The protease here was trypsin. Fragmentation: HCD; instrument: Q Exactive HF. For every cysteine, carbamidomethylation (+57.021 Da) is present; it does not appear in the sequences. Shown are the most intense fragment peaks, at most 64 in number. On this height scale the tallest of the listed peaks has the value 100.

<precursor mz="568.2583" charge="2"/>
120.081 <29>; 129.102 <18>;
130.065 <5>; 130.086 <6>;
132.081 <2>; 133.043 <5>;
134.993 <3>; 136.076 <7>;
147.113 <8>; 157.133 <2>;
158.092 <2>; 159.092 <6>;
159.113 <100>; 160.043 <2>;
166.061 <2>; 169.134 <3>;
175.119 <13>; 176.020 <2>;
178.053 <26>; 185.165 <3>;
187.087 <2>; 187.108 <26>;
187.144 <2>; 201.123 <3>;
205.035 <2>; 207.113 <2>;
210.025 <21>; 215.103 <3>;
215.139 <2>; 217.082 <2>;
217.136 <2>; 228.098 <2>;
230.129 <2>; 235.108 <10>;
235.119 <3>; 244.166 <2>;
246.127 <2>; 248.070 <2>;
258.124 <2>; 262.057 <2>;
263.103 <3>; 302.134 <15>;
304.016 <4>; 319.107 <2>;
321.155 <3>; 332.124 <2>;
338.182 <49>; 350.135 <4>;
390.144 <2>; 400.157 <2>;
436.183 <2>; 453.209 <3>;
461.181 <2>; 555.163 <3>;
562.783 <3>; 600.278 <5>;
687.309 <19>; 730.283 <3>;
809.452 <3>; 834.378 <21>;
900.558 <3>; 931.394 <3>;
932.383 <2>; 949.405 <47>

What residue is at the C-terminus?
The residue is arginine (R).

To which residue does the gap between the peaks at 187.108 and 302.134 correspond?
Peak-to-peak difference 115.026; matches aspartate (D), residue mass 115.027.

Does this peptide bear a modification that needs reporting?
No, none.

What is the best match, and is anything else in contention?
SVDFSFDYR (confidence 99%)

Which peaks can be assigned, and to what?
120.081 -> immonium F | 136.076 -> immonium Y | 158.092 -> y1-NH3 | 159.113 -> a2 | 175.119 -> y1 | 187.108 -> b2 | 207.113 -> internal FS-CO | 215.103 -> internal VD | 235.108 -> internal FS | 263.103 -> internal DF | 302.134 -> b3 | 321.155 -> y2-NH3 | 332.124 -> internal DFS-H2O | 338.182 -> y2 | 350.135 -> internal DFS | 436.183 -> y3-NH3 | 453.209 -> y3 | 600.278 -> y4 | 687.309 -> y5 | 834.378 -> y6 | 931.394 -> y7-H2O | 932.383 -> y7-NH3 | 949.405 -> y7